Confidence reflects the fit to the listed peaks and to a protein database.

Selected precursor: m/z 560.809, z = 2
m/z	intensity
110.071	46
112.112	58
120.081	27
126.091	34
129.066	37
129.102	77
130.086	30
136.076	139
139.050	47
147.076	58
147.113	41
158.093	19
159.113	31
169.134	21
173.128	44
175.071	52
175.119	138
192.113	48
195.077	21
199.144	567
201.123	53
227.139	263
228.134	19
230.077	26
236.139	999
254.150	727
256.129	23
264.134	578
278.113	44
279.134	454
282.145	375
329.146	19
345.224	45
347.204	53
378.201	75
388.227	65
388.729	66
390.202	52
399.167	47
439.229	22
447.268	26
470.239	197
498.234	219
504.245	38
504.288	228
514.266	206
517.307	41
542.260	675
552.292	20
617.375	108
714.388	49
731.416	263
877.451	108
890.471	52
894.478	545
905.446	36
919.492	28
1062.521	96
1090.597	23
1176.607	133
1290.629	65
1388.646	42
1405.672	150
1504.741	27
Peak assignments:
175.119 → y1
447.268 → y4
504.288 → y5
617.375 → y6
731.416 → y7
894.478 → y8
227.139 → b2
390.202 → b3
504.245 → b4
158.093 → y1-17
714.388 → y7-17
877.451 → y8-17
439.229 → y8-17^2
199.144 → a2
552.292 → precursor-17^2
228.134 → LGG internal
136.076 → immonium Y
Matches:
  (+26.02)-SLYNLGGSKR 70%

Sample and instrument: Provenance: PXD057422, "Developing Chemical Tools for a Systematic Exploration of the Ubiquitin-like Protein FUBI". The sample was taken from Homo sapiens. HEK293T lysates incubated with biotin/rhodamine FUBI probes or controls, neutravidin bead pulldown, short SDS-PAGE, in-gel reduction, alkylation and tryptic digestion; LC-MS/MS on Orbitrap Exploris 480, label-free. Sample conditions: strain: HEK293T; material: cell lysate pulldown; extract: neutravidin affinity pulldown. The proteins underwent trypsin digestion. Instrument used: Orbitrap Exploris 480. Fragments with a clear isotope pattern were recalculated as singly charged ions.